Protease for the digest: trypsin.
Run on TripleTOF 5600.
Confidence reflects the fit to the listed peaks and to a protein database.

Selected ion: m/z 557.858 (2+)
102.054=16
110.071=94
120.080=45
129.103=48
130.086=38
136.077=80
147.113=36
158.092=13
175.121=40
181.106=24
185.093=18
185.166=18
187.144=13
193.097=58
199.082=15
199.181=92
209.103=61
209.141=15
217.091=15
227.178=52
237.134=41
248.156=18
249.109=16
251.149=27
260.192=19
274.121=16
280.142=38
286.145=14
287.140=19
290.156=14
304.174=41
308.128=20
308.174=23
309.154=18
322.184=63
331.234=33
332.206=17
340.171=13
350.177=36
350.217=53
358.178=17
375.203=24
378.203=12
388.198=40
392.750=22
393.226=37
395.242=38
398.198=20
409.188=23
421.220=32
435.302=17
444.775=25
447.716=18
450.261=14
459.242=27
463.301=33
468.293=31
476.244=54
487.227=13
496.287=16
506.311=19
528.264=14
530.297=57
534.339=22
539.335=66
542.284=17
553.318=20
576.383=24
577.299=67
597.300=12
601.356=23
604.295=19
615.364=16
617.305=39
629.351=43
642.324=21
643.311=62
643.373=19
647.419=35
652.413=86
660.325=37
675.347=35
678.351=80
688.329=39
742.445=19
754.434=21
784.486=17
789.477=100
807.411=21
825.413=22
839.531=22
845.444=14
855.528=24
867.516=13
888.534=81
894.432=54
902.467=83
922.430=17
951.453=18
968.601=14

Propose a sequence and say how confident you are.
IIVHLAHALK 99%

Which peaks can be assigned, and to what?
mz,ion
147.113,y1
260.192,y2
331.234,y3
468.293,y4
539.335,y5
652.413,y6
789.477,y7
395.242,y7++
888.534,y8
444.775,y8++
227.178,b2
463.301,b4
576.383,b5
647.419,b6
784.486,b7
392.750,b7++
855.528,b8
968.601,b9
129.103,y1-H2O
130.086,y1-NH3
199.181,a2
280.142,int. AHA
350.217,int. IVH
393.226,int. LAHA
110.071,imm. H

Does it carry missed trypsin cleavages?
It has none.